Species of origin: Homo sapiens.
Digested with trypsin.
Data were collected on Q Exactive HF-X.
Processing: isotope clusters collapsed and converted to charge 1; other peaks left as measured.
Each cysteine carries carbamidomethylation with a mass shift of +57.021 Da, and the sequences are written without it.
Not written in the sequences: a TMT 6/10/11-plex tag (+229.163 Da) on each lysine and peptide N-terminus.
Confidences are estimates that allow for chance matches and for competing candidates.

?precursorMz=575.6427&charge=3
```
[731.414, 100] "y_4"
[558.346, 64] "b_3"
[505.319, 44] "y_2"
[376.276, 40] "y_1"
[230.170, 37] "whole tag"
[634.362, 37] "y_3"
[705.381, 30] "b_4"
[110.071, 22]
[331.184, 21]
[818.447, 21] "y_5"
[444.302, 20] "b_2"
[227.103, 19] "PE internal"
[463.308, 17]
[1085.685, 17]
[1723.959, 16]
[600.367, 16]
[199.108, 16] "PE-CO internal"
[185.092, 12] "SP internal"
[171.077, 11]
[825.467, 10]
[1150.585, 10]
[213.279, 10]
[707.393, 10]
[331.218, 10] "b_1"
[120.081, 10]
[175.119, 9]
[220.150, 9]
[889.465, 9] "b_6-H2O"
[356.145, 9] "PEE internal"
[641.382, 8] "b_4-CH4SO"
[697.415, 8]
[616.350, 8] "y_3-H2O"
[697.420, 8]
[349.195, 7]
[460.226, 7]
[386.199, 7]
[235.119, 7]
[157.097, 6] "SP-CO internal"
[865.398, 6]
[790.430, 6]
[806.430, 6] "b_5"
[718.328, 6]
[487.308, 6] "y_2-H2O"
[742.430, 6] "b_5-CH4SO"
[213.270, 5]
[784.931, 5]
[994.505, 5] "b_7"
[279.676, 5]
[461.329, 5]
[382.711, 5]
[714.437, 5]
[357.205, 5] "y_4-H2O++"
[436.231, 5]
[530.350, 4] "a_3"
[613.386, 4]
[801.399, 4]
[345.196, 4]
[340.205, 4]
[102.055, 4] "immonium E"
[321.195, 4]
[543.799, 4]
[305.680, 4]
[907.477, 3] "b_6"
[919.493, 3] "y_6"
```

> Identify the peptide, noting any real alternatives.
1. TLNM[Oxidation]TTSPEEK - very strong